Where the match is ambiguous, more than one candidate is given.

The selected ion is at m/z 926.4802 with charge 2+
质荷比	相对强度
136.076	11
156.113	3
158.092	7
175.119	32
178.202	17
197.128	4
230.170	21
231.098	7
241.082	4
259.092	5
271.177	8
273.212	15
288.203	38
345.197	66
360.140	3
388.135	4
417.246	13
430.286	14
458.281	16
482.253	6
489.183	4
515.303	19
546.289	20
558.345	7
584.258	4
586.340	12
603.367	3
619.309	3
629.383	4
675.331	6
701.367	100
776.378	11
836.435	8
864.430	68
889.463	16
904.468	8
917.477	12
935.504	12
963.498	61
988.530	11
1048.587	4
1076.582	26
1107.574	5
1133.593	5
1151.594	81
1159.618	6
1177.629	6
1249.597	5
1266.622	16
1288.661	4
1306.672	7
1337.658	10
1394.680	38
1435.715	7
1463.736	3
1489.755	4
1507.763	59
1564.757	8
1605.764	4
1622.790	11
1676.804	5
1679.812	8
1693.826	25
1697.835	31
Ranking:
1. [TMT6plex]-DLGADYVLTEEELR: confident
Calculated mass: 1850.9465 Da; Precursor mass error: -0.3 ppm; Backbone bonds with an ion: 13 of 13; Organism: Mus musculus; Neutral mass: 1850.946 Da; Stretches of unproven order: none
Fragment assignments: y1 175.119, y2 288.203, y3 417.246, y4 546.289, y5 675.331, y6 776.378, y7 889.463, y8 988.530, y9 1151.594, y10 1266.622, y11 1337.658, y12 1394.680, y13 1507.763, b1 345.197, b2 458.281, b3 515.303, b4 586.340, b5 701.367, b6 864.430, b7 963.498, b8 1076.582, b9 1177.629, b10 1306.672, b11 1435.715, b12 1564.757, y1-NH3 158.092, y2-NH3 271.177, y9-H2O 1133.593, y10-NH3 1249.597, y13-H2O 1489.755, b9-H2O 1159.618, b10-H2O 1288.661, a2 430.286, a4 558.345, a6 836.435, a7 935.504, a8 1048.587, parent-H2O²⁺ 917.477, int. TE 231.098, int. EE-H2O 241.082, int. EE 259.092, int. TEE 360.140, int. EEE 388.135, int. TEEE 489.183, Imm-Y 136.076, cleaved tag 230.170

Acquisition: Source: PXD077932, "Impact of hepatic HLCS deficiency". This one is from Mus musculus. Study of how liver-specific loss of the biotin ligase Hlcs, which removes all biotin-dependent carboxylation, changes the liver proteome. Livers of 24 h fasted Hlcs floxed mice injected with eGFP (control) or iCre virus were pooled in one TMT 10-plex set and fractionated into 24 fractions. Conditions of this sample: run type: fraction series; material: liver; genotype: Hlcs floxed; time: 24 h fasted; tmt mix: eGFP-injected control and iCre-injected Hlcs liver knockout; fraction: 12. Digestion protease: trypsin. Spectra from Orbitrap Fusion Lumos, fragmentation method HCD.